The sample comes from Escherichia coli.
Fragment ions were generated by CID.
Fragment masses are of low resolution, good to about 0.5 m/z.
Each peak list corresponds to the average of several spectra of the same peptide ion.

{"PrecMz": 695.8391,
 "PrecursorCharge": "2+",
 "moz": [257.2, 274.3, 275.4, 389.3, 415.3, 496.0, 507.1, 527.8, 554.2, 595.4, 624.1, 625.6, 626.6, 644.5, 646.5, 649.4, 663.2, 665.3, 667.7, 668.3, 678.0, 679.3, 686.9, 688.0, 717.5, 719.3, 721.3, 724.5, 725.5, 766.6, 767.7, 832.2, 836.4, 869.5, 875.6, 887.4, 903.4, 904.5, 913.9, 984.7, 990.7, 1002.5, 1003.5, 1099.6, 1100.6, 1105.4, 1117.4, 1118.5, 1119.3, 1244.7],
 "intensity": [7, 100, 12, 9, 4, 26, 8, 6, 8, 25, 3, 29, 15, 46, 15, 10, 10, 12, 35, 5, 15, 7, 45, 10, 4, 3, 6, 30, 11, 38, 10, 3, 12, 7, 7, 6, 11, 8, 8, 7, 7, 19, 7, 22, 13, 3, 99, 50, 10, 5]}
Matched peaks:
274.3: y2
1117.4: b10
1118.5: b10 isotope
686.9: prec-H2O++
766.6: b7
724.5: y6
625.6: y5
496.0: y8++
1099.6: b10-H2O
1002.5: b9
646.5: y11++
626.6: y5 isotope
1100.6: b10-H2O isotope
836.4: y7-NH3
903.4: b8
725.5: y6 isotope
767.7: b7 isotope
649.4: b6-H2O
389.3: y3
904.5: b8 isotope
1003.5: b9 isotope
990.7: y8
984.7: b9-H2O
875.6: a8
257.2: y2-NH3
Top candidate: VGEDHEVHVDVR
How sure: firm
Modifications: none; Formula: C58H91N19O21; Calculated mass: 1389.6637 Da; Bonds covered: 7 of 11; From protein: HTH-type transcriptional regulatory protein TyrR (tyrR, P07604); Residues: 323-334; Stretches of unproven order: G2-D4, H5-E6, V11-R12